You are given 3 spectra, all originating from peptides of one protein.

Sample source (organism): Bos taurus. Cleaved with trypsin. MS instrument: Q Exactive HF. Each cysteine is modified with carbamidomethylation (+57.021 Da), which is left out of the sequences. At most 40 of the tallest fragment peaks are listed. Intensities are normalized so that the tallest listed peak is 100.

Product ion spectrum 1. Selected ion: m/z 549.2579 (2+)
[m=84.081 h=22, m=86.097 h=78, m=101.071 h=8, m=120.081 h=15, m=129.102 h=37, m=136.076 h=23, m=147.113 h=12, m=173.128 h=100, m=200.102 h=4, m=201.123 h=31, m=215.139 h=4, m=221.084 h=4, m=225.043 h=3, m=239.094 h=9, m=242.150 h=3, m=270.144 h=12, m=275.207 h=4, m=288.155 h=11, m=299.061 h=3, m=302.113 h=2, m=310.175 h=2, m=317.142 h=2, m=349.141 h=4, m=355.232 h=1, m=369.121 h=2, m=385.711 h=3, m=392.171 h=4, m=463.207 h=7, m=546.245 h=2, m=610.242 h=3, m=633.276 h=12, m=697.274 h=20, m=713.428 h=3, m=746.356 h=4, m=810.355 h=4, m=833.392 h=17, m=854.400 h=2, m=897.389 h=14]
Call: SISISM(ox)AGCR
ID confidence: near certain
Alternative assignments: none
Peak assignments:
m/z 86.10: imm(L/I)
m/z 173.13: a2
m/z 201.12: b2
m/z 270.14: b3-H2O
m/z 288.16: b3
m/z 317.14: y6-CH4SO²⁺
m/z 349.14: y6²⁺
m/z 392.17: y3
m/z 463.21: y4
m/z 546.25: y5-CH4SO
m/z 610.24: y5
m/z 633.28: y6-CH4SO
m/z 697.27: y6
m/z 746.36: y7-CH4SO
m/z 810.36: y7
m/z 833.39: y8-CH4SO
m/z 897.39: y8

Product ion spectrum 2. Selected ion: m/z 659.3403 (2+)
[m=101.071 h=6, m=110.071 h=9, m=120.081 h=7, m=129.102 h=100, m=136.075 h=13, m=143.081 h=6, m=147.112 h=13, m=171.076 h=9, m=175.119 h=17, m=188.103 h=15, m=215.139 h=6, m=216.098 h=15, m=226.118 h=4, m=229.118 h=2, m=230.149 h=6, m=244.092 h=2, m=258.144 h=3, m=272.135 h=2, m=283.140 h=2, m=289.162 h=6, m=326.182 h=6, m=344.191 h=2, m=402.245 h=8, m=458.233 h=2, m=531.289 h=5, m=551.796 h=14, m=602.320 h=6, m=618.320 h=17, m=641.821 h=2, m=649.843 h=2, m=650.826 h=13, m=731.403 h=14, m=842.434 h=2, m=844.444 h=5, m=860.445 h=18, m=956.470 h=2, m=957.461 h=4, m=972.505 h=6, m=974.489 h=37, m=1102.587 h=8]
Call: NTKNEISELNR
ID confidence: near certain
Alternative assignments: none
Peak assignments:
m/z 175.12: y1
m/z 188.10: a2
m/z 216.10: b2
m/z 230.15: internal TK
m/z 244.09: internal NE
m/z 272.14: y2-NH3
m/z 289.16: y2
m/z 326.18: b3-H2O
m/z 344.19: b3
m/z 402.25: y3
m/z 458.23: b4
m/z 531.29: y4
m/z 551.80: y9²⁺
m/z 602.32: y10²⁺
m/z 618.32: y5
m/z 650.83: prec-NH3²⁺
m/z 731.40: y6
m/z 842.43: y7-H2O
m/z 860.45: y7
m/z 956.47: y8-H2O
m/z 957.46: y8-NH3
m/z 974.49: y8
m/z 1102.59: y9

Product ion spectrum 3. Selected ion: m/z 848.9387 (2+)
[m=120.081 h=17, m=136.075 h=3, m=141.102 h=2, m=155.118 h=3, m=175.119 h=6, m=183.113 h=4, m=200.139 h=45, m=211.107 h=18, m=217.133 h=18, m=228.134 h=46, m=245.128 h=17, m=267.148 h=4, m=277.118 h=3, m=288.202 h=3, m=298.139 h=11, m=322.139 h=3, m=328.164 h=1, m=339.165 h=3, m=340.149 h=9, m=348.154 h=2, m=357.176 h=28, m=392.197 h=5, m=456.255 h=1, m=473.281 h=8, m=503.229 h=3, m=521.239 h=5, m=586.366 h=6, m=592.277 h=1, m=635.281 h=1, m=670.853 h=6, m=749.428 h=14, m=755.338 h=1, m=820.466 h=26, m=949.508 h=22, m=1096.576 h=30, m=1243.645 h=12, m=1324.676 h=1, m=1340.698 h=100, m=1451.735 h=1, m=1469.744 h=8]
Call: NLEPFFEAYINALR
ID confidence: near certain
Alternative assignments: none
Peak assignments:
m/z 120.08: imm(F)
m/z 136.08: imm(Y)
m/z 175.12: y1
m/z 200.14: a2
m/z 211.11: b2-NH3
m/z 217.13: internal PF-CO
m/z 228.13: b2
m/z 245.13: internal PF
m/z 277.12: internal FE
m/z 288.20: y2
m/z 339.17: b3-H2O
m/z 340.15: b3-NH3
m/z 348.15: internal FEA
m/z 357.18: b3
m/z 392.20: internal PFF
m/z 456.26: y4-NH3
m/z 473.28: y4
m/z 521.24: internal EPFF
m/z 586.37: y5
m/z 592.28: internal PFFEA
m/z 670.85: y11²⁺
m/z 749.43: y6
m/z 755.34: internal PFFEAY
m/z 820.47: y7
m/z 949.51: y8
m/z 1096.58: y9
m/z 1243.65: y10
m/z 1340.70: y11
m/z 1451.74: y12-H2O
m/z 1469.74: y12

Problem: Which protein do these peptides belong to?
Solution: KRT4 protein (KRT4, A4IFP2).

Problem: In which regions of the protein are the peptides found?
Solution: SISISMAGCR (60-69), NLEPFFEAYINALR (193-206), NTKNEISELNR (360-370).

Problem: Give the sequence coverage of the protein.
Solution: Residues covered: 35; residues in the protein: 549; coverage: 6%.